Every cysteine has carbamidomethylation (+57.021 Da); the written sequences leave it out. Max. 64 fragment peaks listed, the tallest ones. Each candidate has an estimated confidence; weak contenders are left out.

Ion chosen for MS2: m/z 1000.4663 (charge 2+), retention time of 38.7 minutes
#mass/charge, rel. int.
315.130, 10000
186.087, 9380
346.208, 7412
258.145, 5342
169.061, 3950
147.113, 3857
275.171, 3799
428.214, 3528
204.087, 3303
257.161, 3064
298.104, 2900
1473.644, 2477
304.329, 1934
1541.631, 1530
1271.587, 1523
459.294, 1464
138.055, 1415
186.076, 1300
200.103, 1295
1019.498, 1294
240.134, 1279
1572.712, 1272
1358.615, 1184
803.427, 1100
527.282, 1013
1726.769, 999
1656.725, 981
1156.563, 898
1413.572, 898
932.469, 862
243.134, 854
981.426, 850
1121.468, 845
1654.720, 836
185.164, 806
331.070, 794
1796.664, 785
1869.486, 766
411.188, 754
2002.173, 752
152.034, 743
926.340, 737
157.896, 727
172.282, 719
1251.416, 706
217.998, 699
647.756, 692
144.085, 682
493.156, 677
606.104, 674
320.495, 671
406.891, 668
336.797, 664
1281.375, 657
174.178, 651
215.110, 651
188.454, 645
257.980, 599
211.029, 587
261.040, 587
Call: GQELVDSDHSESEQIAQK [99%]
Elemental formula: C81H130N24O35 | Monoisotopic mass: 1998.9130 Da | Bond coverage: 15 of 17 | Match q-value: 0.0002 | Precursor neutral mass: 1998.918 Da | Order taken from the database: G1-Q2, S12-E13
Fragment ions:
315.130: b3
186.087: b2
346.208: y3
258.145: y2-NH3
169.061: b2-NH3
147.113: y1
275.171: y2
428.214: b4
257.161: y2-H2O
298.104: b3-NH3
1473.644: y13
1541.631: b14
1271.587: y11
459.294: y4
200.103: internal AQ
1019.498: y9
1572.712: y14
1358.615: y12
803.427: y7
527.282: b5
1156.563: y10
1413.572: b13
932.469: y8
243.134: internal EL
981.426: b9
1654.720: b15
411.188: b4-NH3

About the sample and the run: The digesting enzyme was trypsin. The data come from Q Exactive.